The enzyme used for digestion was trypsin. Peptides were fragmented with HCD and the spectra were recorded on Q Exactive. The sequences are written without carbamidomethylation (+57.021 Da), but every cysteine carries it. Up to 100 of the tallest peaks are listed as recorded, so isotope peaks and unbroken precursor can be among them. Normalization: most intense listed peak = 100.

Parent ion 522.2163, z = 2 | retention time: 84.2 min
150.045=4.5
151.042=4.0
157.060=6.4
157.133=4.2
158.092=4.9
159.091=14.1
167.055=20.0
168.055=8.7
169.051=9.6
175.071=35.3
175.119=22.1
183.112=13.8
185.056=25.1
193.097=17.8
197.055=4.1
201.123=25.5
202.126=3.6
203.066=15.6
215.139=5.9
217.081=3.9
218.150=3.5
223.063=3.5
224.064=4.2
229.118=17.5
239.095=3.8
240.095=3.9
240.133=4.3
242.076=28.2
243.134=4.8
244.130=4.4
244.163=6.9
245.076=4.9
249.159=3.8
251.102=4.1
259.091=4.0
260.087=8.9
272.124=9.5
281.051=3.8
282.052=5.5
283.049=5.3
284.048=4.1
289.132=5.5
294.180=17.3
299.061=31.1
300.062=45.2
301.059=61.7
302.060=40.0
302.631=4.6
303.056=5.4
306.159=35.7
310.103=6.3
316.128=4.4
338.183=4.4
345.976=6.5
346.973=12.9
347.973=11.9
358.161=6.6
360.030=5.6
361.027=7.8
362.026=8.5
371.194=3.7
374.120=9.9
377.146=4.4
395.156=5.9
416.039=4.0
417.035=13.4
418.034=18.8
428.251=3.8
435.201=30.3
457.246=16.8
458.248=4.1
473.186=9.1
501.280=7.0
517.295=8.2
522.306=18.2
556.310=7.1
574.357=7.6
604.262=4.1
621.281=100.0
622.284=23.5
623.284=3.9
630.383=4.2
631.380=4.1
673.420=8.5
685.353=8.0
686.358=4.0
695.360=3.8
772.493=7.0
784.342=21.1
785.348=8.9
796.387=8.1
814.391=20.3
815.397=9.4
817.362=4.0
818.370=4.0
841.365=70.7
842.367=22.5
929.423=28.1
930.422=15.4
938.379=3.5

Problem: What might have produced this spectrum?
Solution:
* DSGYWEMR	99%

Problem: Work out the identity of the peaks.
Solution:
158.092 → y1-NH3
159.091 → immonium W
175.071 → a2
175.119 → y1
185.056 → b2-H2O
203.066 → b2
242.076 → b3-H2O
260.087 → b3
289.132 → y2-NH3
302.631 → y4-NH3++
306.159 → y2
435.201 → y3
621.281 → y4
622.284 → y4 isotope
623.284 → y4 2nd isotope
784.342 → y5
785.348 → y5 isotope
841.365 → y6
842.367 → y6 isotope

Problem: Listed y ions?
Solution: y1, y2, y3, y4, y5 and y6.

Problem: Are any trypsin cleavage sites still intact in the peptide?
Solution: Zero missed sites.

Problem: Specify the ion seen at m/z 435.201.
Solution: m/z 435.201 is labelled y3, which refers to the last 3 residues (EMR), charge 1+.